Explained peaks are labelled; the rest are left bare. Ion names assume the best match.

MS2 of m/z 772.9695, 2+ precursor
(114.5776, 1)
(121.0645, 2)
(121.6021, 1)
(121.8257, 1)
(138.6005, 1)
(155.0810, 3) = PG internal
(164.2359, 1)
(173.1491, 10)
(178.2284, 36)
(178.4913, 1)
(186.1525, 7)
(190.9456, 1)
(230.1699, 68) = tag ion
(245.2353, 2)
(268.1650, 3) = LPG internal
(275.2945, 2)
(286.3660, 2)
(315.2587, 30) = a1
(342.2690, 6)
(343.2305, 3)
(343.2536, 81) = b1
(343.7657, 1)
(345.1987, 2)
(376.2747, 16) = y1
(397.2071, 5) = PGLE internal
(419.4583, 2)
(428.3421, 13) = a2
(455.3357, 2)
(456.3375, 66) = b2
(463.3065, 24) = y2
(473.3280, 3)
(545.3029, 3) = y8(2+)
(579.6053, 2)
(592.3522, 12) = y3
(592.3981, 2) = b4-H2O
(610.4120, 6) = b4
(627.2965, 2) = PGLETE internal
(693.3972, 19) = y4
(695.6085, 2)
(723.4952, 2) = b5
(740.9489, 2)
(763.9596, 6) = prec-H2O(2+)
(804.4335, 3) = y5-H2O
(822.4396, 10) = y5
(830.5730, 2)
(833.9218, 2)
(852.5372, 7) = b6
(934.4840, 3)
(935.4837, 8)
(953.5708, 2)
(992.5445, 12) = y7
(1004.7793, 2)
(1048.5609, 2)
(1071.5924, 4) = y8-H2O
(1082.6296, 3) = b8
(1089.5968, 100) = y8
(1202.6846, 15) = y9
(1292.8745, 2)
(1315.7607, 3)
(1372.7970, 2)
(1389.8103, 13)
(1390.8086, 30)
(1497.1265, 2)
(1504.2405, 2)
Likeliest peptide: [TMT6plex]-LLPGLETESK[TMT6plex] - 99%
Modifications: a TMT 6/10/11-plex tag on the N-terminus and a TMT 6/10/11-plex tag on K10
Calculated monoisotopic mass: 1543.9227 Da
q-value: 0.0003
Organism: Rattus norvegicus
Precursor neutral mass: 1543.924 Da

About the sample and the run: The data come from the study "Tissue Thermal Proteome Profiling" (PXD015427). The sample was sourced from Rattus norvegicus. The peptides come from proteins digested with trypsin. Mass spectrometer Q Exactive, fragmentation HCD.